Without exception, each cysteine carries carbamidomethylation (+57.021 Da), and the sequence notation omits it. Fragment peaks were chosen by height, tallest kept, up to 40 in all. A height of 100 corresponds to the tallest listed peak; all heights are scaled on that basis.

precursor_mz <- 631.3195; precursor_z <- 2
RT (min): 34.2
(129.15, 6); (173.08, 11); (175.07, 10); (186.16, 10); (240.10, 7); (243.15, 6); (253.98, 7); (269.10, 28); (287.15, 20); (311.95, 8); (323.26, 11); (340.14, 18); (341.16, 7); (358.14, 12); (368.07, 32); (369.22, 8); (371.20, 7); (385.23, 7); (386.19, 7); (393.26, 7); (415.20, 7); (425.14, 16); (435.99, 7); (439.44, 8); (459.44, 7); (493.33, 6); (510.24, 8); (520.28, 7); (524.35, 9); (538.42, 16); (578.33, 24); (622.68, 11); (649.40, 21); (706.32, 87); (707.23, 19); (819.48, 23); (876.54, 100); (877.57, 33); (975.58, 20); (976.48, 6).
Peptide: GGATVGIGAGQMSR
Estimated confidence: secure
Also possible: none in contention
Molecular formula: C50H88N18O18S; Monoisotopic mass: 1260.6245 Da; Bonds covered: 9 of 13; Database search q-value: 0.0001
What each peak is:
175.07,y1
393.26,y3
578.33,y5
649.40,y6
706.32,y7
819.48,y8
876.54,y9
975.58,y10
186.16,b3
287.15,b4
386.19,b5
269.10,b4-H2O
425.14,b6-H2O
538.42,b7-H2O
415.20,a6
622.68,p-H2O^2
707.23,y7+i
877.57,y9+i
976.48,y10+i

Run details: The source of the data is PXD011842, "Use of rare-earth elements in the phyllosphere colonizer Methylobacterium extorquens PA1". The biological source of the sample is Methylorubrum extorquens PA1. Sample details: strain: PA1; material: bacterial cells. The peptides come from proteins digested with trypsin. Fragmentation was carried out by HCD, with Orbitrap Fusion as the instrument. Fragment masses are of low resolution, good to about 0.5 m/z.